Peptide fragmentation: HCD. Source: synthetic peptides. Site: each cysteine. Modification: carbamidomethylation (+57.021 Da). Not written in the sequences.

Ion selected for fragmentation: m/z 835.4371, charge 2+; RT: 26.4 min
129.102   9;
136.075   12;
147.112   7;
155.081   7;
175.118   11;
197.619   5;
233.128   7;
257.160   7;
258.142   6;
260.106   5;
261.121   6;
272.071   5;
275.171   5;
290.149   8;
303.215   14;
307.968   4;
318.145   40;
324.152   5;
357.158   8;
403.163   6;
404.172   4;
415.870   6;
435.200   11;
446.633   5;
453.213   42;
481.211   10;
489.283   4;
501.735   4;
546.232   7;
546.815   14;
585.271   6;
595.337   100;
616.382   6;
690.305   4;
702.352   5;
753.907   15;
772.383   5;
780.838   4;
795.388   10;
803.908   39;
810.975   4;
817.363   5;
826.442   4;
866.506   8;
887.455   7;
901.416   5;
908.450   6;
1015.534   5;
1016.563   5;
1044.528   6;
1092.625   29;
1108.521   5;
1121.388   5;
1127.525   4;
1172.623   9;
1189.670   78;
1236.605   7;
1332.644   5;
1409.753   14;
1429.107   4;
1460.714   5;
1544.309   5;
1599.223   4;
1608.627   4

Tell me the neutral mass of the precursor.
Mass (neutral) 1668.860 Da, computed as (m/z − 1.00728) × 2.

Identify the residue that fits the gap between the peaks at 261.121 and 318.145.
The residue mass of glycine (G) is 57.021, which matches the gap of 57.024.

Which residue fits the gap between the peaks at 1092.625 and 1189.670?
The difference is 97.045, which corresponds to proline (P), residue mass 97.053.

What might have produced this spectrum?
YPGYPPEHIIAEKR
How sure: 0.99

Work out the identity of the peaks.
175.12 y1, 303.22 y2, 616.38 y5, 866.51 y7, 1092.63 y9, 546.82 y9++, 1189.67 y10, 595.34 y10++, 1409.75 y12, 753.91 y13++, 261.12 b2, 318.15 b3, 481.21 b4, 489.28 y8-H2O++, 1172.62 y10-NH3, 233.13 a2, 290.15 a3, 453.21 a4, 826.44 precursor-H2O++, 155.08 int PG, 258.14 int EK, 136.08 Y immonium

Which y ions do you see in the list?
y1, y2, y5, y7, y9, y10, y12 and y13.

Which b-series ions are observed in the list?
b2, b3 and b4.

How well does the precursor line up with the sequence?
Since the calculated m/z is 835.4385, the error works out to -1.6 ppm.